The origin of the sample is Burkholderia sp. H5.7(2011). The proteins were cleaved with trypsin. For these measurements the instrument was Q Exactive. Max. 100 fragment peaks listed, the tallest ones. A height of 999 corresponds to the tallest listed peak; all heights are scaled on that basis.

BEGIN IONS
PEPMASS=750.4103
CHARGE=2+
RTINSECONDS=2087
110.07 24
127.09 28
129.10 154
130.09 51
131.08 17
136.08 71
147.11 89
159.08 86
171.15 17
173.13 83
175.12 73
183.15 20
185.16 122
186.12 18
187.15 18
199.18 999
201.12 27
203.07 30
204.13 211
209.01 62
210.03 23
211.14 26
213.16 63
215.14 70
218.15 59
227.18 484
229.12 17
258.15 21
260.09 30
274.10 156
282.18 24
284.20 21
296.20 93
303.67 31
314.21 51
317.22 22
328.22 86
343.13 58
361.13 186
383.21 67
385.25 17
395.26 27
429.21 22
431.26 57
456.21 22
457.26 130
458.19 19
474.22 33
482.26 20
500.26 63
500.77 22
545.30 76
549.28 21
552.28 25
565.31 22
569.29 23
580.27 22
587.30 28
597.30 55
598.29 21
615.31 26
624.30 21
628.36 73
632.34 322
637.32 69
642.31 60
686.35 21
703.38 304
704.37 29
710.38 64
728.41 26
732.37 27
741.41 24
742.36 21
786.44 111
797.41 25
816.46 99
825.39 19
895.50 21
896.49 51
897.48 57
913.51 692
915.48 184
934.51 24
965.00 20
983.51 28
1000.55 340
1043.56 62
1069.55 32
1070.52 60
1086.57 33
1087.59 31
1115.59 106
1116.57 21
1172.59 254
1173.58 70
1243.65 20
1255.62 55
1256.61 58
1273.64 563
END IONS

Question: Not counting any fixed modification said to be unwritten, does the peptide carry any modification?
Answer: No, none to report.

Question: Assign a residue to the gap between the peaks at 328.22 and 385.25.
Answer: The step is 57.03; glycine (G) has residue mass 57.02 and matches it.

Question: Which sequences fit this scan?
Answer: LITGDSPLASNNIGK - very high

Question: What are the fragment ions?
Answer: 199.18: a2, 913.51: y9, 1273.64: y13, 227.18: b2, 1000.55: y10, 632.34: y6, 703.38: y7, 1172.59: y12, 204.13: y2, 361.13: int TGDS, 274.10: int TGD, 129.10: y1-H2O, 457.26: y9 2+, 816.46: y8, 147.11: y1, 159.08: int TG, 328.22: b3, 545.30: y5, 215.14: int IT, 637.32: y13 2+, 1256.61: y13-NH3, 431.26: y4, 597.30: int PLASNN, 1255.62: y13-H2O, 896.49: y9-NH3, 130.09: y1-NH3, 1069.55: b11, 203.07: int DS, 260.09: int GDS, 983.51: y10-NH3, 587.30: b6, 615.31: y6-NH3, 211.14: int PL, 741.41: parent-H2O 2+, 282.18: int PLA, 569.29: b6-H2O, 429.21: int SNNI, 500.77: y10 2+, 317.22: y3, 686.35: y7-NH3, 895.50: y9-H2O, 549.28: y11-H2O 2+, 482.26: b5-H2O, 183.15: int PL-CO, 186.12: y2-H2O, 187.15: int IT-CO, 385.25: b4, 131.08: int TG-CO

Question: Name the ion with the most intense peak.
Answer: You are looking at a2 at m/z 199.18, which corresponds to the first 2 residues (LI), charge 1+, minus CO.

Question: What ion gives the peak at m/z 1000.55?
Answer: You are looking at y10 at m/z 1000.55, which corresponds to the last 10 residues (SPLASNNIGK), charge 1+.

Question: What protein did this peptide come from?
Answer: Protein deglycase HchA (DPR02_20090, A0AAQ0FF41, Burkholderia cepacia), residues 267 to 281 (shared; other genes: 2).

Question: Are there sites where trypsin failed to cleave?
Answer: It has none.